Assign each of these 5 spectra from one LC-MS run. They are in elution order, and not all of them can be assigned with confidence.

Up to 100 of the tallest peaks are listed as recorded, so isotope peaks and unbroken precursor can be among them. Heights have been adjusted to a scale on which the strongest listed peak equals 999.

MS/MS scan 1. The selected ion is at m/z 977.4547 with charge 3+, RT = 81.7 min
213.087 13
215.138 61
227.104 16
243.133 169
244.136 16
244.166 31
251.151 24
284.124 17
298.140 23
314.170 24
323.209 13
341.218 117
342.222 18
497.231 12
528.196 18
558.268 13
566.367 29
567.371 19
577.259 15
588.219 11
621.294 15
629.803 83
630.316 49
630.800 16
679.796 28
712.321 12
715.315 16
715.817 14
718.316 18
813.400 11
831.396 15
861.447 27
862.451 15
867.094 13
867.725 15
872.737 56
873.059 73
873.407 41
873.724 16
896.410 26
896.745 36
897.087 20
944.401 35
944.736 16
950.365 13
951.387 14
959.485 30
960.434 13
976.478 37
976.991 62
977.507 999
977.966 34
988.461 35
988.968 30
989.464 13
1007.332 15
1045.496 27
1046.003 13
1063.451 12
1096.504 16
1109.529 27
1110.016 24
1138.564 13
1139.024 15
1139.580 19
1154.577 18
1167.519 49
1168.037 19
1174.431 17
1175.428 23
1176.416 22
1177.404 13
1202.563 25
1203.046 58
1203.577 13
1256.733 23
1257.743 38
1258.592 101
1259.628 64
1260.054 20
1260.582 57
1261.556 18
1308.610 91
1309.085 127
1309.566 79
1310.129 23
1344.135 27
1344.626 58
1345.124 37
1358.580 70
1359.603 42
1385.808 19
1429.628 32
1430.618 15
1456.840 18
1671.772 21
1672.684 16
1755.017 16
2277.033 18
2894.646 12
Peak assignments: 244.166 y2 +PK | 341.218 y3 +P | 861.447 y7 | 1258.592 y11 | 629.803 y11²⁺ | 988.461 y17²⁺ | 1109.529 y19²⁺ +EL | 1202.563 y21²⁺ +AD | 1260.054 y22²⁺ +D | 1308.610 y23²⁺ +P | 872.737 y23³⁺ | 1344.135 y24²⁺ +A | 896.410 y24³⁺ | 243.133 b2 +LE | 314.170 b3 +A | 712.321 b7 | 1671.772 b15 | 323.209 y3-H2O | 621.294 y11-NH3²⁺ | 215.138 a2 | 284.124 int(APD) | 298.140 int(EAP) | 528.196 int(PDADE) | 718.316 int(PRSDFD) | 244.136 b2 M+1 | 342.222 y3 M+1 | 862.451 y7 M+1 | 896.745 y24³⁺ M+1 | 897.087 y24³⁺ M+2 | 988.968 y17²⁺ M+1 | 989.464 y17²⁺ M+2 | 1344.626 y24²⁺ M+1 | 1345.124 y24²⁺ M+2
Top hit: LEAPDADELPRSDFDPGQDTYQQPPK via the M+1 peak [0.90]
Mods: none
Monoisotopic mass: 2928.3414 Da
Matched intensity: 32%
Neutral mass: 2929.342 Da (M+1 peak)
Residues the ladder does not order: L1-E2, A6-D7, E8-L9, P10-D15, P16-D19, T20-Q23, P25-K26

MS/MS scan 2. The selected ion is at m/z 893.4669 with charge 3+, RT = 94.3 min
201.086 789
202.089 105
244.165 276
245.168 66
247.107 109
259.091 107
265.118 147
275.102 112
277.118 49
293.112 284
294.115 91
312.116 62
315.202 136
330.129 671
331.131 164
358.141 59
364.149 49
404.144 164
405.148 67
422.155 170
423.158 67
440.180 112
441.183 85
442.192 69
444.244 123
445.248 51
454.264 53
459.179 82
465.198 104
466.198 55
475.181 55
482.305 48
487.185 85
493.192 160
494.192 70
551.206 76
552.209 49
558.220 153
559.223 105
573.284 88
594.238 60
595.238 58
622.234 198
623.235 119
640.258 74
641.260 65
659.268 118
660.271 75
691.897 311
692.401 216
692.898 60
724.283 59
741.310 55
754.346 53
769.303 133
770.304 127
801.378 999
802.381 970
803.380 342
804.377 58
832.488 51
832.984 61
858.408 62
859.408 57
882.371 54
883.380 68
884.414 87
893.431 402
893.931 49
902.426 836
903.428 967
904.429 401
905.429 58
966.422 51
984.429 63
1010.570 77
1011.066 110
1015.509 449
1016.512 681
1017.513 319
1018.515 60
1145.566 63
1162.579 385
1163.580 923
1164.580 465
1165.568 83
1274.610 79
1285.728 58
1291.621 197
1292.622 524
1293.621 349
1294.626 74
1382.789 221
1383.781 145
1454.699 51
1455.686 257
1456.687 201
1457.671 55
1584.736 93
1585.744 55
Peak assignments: 482.305 y4 | 1285.728 y12 | 1382.789 y13 +P | 691.897 y13²⁺ | 832.488 y16²⁺ +PAL | 1010.570 y20²⁺ | 640.258 b7-H2O | 641.260 b7-H2O M+1 | 692.401 y13²⁺ M+1 | 692.898 y13²⁺ M+2 | 832.984 y16²⁺ M+1 | 1011.066 y20²⁺ M+1 | 1383.781 y13 M+1
Top hit: DTGPATDPTGTPALPPLGATNLHPIPR via the M+1 peak [0.45]; or other [0.55]
Neutral mass: 2677.379 Da (M+1 peak)

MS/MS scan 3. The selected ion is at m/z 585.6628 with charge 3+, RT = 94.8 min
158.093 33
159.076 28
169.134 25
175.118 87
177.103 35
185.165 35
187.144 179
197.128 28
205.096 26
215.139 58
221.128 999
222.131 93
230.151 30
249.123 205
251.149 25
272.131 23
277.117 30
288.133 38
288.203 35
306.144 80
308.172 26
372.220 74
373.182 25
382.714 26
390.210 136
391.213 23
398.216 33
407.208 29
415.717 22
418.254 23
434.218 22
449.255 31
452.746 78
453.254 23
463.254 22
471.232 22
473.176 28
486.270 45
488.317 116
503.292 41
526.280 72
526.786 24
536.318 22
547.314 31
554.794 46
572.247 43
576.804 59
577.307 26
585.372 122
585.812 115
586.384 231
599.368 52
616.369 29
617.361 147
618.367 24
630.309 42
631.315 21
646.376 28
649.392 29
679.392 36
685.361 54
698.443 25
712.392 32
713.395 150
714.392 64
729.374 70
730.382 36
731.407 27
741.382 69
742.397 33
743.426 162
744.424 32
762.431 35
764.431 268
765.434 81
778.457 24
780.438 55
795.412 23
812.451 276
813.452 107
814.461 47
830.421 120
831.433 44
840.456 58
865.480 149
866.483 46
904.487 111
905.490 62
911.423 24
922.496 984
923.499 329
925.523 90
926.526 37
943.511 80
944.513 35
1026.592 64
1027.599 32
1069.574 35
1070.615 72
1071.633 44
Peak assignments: 175.118 y1 +R | 390.210 y3 +TN | 503.292 y4 +L | 616.369 y5 +I | 713.395 y6 +N[Ammonia-loss] | 812.451 y7 +V | 1026.592 y9 +TI | 685.361 y12²⁺ +DEV | 230.151 b2 +TK | 630.309 b6 | 729.374 b7 +V | 830.421 b8 +T | 415.717 b8²⁺ | 943.511 b9 +I | 158.093 y1-NH3 | 272.131 y2-NH3 | 373.182 y3-NH3 | 486.270 y4-NH3 | 398.216 y7-NH3²⁺ | 407.208 b8-NH3²⁺ | 463.254 b9-H2O²⁺ | 391.213 y3 M+1 | 631.315 b6 M+1 | 714.392 y6 M+1 | 730.382 b7 M+1 | 813.452 y7 M+1 | 814.461 y7 M+2 | 944.513 b9 M+1 | 1027.599 y9 M+1
Top hit: TKGVDEVTIVN[Ammonia-loss]ILTNR [0.40]; or other [0.60]
Neutral mass: 1753.967 Da

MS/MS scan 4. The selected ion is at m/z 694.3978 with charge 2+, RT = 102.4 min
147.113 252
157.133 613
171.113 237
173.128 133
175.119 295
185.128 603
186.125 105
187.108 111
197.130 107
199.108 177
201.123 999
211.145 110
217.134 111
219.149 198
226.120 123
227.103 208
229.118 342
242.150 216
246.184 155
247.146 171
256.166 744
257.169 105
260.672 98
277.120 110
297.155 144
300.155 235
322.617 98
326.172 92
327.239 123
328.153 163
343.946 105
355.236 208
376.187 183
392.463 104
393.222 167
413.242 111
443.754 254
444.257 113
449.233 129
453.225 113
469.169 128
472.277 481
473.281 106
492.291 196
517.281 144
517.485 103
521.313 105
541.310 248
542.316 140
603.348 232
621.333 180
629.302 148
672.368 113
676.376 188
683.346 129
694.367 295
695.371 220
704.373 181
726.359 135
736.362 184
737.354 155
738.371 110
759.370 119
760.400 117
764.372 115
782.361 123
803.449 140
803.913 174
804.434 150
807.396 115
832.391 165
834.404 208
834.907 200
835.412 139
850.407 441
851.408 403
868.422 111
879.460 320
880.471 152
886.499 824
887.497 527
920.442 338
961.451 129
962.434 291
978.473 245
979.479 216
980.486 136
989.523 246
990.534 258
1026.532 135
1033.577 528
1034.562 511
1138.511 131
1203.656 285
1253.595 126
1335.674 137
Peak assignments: 147.113 y1 +K | 449.233 y4 +TNS | 886.499 y8 | 443.754 y8²⁺ | 1033.577 y9 +F | 517.281 y9²⁺ | 1203.656 y11 +AV | 185.128 b2 +AL | 256.166 b3 +A | 355.236 b4 +V | 157.133 a2 | 327.239 a4 | 257.169 b3 M+1 | 444.257 y8²⁺ M+1 | 887.497 y8 M+1
Top hit: ALAVFPNLLTNSK [0.99]
Mods: none
Monoisotopic mass: 1386.7871 Da
Precursor error: -4.4 ppm
Matched intensity: 26%
Neutral mass: 1386.781 Da
Residues the ladder does not order: A1-L2, P6-L9, T10-S12

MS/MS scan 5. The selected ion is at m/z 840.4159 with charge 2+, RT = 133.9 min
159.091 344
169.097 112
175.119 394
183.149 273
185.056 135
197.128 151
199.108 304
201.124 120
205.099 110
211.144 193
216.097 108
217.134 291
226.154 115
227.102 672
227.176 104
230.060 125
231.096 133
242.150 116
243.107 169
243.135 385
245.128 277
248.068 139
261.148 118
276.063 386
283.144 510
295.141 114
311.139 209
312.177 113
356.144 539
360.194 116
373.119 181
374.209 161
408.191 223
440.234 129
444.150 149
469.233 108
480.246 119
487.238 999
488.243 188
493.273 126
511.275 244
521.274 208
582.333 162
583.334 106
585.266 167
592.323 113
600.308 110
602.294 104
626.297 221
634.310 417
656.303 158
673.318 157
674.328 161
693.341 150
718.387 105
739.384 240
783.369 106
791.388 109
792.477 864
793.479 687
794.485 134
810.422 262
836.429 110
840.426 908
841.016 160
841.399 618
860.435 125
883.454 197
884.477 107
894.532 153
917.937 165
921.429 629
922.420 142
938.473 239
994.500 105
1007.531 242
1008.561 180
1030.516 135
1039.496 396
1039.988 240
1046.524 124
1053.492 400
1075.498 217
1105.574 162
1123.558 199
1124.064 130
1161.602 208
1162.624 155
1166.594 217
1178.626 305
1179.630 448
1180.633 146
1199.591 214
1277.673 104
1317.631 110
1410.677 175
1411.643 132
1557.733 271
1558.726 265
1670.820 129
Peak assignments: 261.148 y2 +EL | 487.238 y4 +PE | 634.310 y5 +F | 243.107 b2 +QN | 602.294 b5 +PVY | 673.318 b6 +A | 883.454 b8 +PL | 1046.524 b9 +Y | 243.135 y2-H2O | 469.233 y4-H2O | 585.266 b5-NH3 | 656.303 b6-NH3 | 488.243 y4 M+1
Top hit: QNPVYAPLYFPEEL [0.85]; or NQPVYAPLYFPEEL [0.15]
These differ by one swap of neighbours.
Mods: none
Monoisotopic mass: 1678.8243 Da
Precursor error: -4.2 ppm
Matched intensity: 14%
Neutral mass: 1678.817 Da
Residues the ladder does not order: Q1-N2, P3-Y5, P7-L8, P11-E12, E13-L14

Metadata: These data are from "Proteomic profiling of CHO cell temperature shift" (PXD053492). Sample organism: Cricetulus griseus. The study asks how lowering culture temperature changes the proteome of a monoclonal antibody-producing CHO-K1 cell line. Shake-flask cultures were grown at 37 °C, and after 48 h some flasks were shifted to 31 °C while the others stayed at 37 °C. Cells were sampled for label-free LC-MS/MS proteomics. Experimental condition: strain: CHO-K1 (monoclonal antibody producing); material: cells; medium: SFM-II; treatment: temperature shift to 31 °C. Digestion: trypsin. Spectra were recorded on Orbitrap Eclipse using HCD fragmentation.